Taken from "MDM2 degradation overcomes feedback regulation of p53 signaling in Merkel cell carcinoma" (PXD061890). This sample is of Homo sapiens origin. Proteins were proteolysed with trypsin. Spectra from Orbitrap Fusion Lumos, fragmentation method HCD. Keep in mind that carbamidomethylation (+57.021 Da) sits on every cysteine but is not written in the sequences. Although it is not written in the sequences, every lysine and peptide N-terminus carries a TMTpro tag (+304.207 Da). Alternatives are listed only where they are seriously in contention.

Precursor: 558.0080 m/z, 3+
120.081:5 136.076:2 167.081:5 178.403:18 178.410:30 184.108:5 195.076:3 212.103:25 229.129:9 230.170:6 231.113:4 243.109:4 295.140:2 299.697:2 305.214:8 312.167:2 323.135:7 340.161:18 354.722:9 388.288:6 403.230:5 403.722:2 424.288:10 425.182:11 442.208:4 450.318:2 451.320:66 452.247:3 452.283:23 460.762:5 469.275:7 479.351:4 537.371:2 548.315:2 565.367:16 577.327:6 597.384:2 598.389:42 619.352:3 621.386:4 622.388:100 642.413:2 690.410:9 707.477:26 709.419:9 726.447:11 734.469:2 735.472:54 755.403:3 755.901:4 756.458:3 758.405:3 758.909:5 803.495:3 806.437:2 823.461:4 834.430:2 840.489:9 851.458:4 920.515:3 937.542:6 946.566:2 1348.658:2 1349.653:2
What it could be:
1. FIGIPNQFK | 99%
Calculated monoisotopic mass: 1671.0005 Da
Explained intensity: 70%
Cleavages seen: 8 of 8
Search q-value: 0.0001
Source protein: Cytoplasmic dynein 2 heavy chain 1 (DYNC2H1, Q8NCM8)
Organism: Homo sapiens
Observed mass: 1671.002 Da
Explained peaks:
120.081 5 immonium F
136.076 2 unassigned
167.081 5 unassigned
178.403 18 unassigned
178.410 30 unassigned
184.108 5 int. PN-CO
195.076 3 unassigned
212.103 25 int. PN
229.129 9 unassigned
230.170 6 unassigned
231.113 4 unassigned
243.109 4 int. NQ
295.140 2 unassigned
299.697 2 y2^2
305.214 8 whole tag
312.167 2 unassigned
323.135 7 unassigned
340.161 18 int. PNQ
354.722 9 unassigned
388.288 6 unassigned
403.230 5 unassigned
403.722 2 unassigned
424.288 10 a1
425.182 11 unassigned
442.208 4 unassigned
450.318 2 unassigned
451.320 66 y1
452.247 3 unassigned
452.283 23 b1
460.762 5 y5-NH3^2
469.275 7 y5^2
479.351 4 unassigned
537.371 2 a2
548.315 2 unassigned
565.367 16 b2
577.327 6 unassigned
597.384 2 unassigned
598.389 42 y2
619.352 3 unassigned
621.386 4 unassigned
622.388 100 b3
642.413 2 unassigned
690.410 9 unassigned
707.477 26 a4
709.419 9 y3-NH3
726.447 11 y3
734.469 2 unassigned
735.472 54 b4
755.403 3 unassigned
755.901 4 unassigned
756.458 3 unassigned
758.405 3 unassigned
758.909 5 unassigned
803.495 3 unassigned
806.437 2 unassigned
823.461 4 y4-NH3
834.430 2 unassigned
840.489 9 y4
851.458 4 unassigned
920.515 3 y5-NH3
937.542 6 y5
946.566 2 b6
1348.658 2 unassigned
1349.653 2 unassigned